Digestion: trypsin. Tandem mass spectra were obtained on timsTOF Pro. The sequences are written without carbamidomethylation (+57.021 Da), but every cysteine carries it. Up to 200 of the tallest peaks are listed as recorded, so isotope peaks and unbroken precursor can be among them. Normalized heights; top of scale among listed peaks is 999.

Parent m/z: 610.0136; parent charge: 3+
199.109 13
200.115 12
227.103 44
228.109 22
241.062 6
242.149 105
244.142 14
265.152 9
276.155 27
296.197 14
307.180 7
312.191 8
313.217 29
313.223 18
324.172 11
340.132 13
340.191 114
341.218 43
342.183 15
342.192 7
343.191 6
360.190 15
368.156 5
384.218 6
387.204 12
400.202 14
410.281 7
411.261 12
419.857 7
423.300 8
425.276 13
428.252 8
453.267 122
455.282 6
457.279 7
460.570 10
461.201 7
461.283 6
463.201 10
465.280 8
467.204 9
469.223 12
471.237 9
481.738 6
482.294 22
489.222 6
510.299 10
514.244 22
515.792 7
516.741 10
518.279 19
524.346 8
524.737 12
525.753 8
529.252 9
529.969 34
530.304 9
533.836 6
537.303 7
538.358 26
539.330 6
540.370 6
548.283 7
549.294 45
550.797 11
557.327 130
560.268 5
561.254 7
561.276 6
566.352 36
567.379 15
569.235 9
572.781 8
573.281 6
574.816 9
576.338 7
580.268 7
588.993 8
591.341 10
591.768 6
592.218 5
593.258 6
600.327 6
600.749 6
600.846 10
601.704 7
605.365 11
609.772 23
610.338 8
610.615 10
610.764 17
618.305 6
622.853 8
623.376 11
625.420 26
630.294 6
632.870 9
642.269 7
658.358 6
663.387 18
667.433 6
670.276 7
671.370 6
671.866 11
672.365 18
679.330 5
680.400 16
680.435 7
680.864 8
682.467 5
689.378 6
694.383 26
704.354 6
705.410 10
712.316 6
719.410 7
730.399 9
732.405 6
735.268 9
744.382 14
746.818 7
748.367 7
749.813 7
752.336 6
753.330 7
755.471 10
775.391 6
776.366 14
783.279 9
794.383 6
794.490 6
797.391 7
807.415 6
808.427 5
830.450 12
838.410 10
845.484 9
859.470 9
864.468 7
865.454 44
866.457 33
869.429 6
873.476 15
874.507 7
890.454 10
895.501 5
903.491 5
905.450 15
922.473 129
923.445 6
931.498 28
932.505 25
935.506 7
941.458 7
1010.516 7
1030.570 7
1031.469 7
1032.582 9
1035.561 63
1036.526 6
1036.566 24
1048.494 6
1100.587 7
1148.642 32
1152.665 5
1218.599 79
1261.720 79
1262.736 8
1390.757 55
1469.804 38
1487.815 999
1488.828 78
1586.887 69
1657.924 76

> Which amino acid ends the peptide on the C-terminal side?
Lysine, written K.

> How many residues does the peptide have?
18 amino acid residues.

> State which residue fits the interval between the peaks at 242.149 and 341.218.
The residue matching the gap of 99.069 is valine (V), residue mass 99.068.

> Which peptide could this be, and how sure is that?
1) GLAVPEILLGGNHPAIEK: confident, 99%

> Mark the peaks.
276.155 -> y_2, 557.327 -> y_5, 694.383 -> y_6, 865.454 -> y_8, 922.473 -> y_9, 1035.561 -> y_10, 518.279 -> y_10(2+), 1148.642 -> y_11, 574.816 -> y_11(2+), 1261.720 -> y_12, 1390.757 -> y_13, 1487.815 -> y_14, 1586.887 -> y_15, 1657.924 -> y_16, 242.149 -> b_3, 341.218 -> b_4, 680.400 -> b_7, 905.450 -> y_9-17, 622.853 -> y_12-17(2+), 1469.804 -> y_14-18, 549.294 -> b_6-18, 313.223 -> a_4, 199.109 -> PE-28 internal, 227.103 -> PE internal, 453.267 -> PEIL internal, 566.352 -> PEILL internal, 623.376 -> PEILLG internal, 866.457 -> y_8 M+1, 1036.566 -> y_10 M+1, 1488.828 -> y_14 M+1

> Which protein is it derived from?
tRNA (guanine-N(1)-)-methyltransferase (trmD, B2UMD8), residues 191 to 208.

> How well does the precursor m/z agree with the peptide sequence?
Since the calculated m/z is 610.0158, the error works out to -3.5 ppm.

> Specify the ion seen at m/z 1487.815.
Peak at m/z 1487.815, assigned y_14: the last 14 residues (PEILLGGNHPAIEK), charge 1+.

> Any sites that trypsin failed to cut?
Zero missed sites.